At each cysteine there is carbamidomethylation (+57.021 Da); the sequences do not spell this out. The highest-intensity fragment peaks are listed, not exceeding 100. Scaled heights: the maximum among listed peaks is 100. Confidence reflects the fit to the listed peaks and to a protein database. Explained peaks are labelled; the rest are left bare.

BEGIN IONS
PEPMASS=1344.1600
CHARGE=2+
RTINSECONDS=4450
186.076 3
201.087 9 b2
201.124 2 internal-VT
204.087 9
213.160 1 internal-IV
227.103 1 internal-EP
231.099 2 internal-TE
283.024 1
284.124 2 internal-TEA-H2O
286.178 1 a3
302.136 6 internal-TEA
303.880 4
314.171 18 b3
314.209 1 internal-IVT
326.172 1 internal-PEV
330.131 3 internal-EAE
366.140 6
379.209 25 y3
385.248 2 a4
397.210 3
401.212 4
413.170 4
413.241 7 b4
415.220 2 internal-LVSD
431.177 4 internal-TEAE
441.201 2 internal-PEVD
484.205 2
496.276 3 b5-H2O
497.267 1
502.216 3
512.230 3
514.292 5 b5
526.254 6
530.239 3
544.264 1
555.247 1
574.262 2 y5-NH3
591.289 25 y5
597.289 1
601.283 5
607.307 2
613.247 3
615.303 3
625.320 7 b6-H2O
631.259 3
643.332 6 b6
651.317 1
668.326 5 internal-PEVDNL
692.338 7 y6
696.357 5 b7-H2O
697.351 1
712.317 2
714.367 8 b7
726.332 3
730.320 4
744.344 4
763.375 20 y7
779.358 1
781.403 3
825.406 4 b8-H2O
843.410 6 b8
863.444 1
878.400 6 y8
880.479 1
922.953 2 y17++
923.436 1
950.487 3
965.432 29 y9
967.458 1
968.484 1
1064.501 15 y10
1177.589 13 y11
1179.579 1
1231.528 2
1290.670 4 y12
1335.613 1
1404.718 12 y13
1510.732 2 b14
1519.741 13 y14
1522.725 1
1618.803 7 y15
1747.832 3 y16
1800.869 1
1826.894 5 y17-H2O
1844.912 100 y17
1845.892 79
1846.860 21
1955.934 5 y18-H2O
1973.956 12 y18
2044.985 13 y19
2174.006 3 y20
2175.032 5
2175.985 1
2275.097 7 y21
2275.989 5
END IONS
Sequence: AEIVTEAEPEVDNLLVSDATPDGFR
How sure: very high
Modified residues: none
Chemical formula: C116H183N29O44
Calculated mass: 2686.2974 Da
Error: +3.0 ppm
Matched intensity: 67%
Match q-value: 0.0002
Protein: Tenascin (TNC, P24821)
Taxon: Homo sapiens
Order not fixed by the main ion series: A1-E2, P21-D22, G23-R25

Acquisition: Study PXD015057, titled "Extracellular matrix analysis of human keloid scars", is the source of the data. Sample species: Homo sapiens. Experimental condition: material: dermis (de-epithelialized skin); extract: 0.5 M sodium chloride (loosely bound ECM fraction). Proteins were cut into peptides with trypsin. Data acquired on Q Exactive.